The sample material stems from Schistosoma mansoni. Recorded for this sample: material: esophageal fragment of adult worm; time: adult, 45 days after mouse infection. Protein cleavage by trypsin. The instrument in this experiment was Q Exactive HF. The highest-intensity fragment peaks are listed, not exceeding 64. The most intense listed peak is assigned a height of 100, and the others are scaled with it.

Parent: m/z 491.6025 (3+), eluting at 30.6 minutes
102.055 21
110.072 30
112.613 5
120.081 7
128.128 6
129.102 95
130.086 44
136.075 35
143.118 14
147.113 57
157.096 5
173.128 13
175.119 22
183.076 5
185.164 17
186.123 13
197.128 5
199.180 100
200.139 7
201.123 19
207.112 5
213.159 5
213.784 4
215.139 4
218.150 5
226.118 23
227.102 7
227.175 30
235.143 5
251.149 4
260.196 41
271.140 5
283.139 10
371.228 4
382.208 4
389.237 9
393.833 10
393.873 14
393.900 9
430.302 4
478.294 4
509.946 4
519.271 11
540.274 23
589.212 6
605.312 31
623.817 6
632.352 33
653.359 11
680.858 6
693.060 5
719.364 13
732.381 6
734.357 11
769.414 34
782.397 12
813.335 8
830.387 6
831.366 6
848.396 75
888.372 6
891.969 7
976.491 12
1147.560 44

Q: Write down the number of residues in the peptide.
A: 13 amino acid residues.

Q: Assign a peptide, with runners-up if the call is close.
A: ILVGNKNESEELK
Estimated confidence: very high, 99%

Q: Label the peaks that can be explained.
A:
147.113  y1 +K
260.196  y2 +L
389.237  y3 +E
605.312  y5 +SE
734.357  y6 +E
848.396  y7 +N
976.491  y8 +K
1147.560  y10 +GN
623.817  y11 2+ +V
227.175  b2 +IL
129.102  y1-H2O
130.086  y1-NH3
371.228  y3-H2O
830.387  y7-H2O
831.366  y7-NH3
199.180  a2
157.096  int VG
185.164  int LV-CO
213.159  int LV
271.140  int VGN
102.055  imm(E)

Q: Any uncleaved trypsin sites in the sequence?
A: Cleavage was missed after K6, for a total of 1.

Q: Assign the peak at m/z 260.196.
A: What appears at m/z 260.196 is y2, namely the last 2 residues (LK), charge 1+.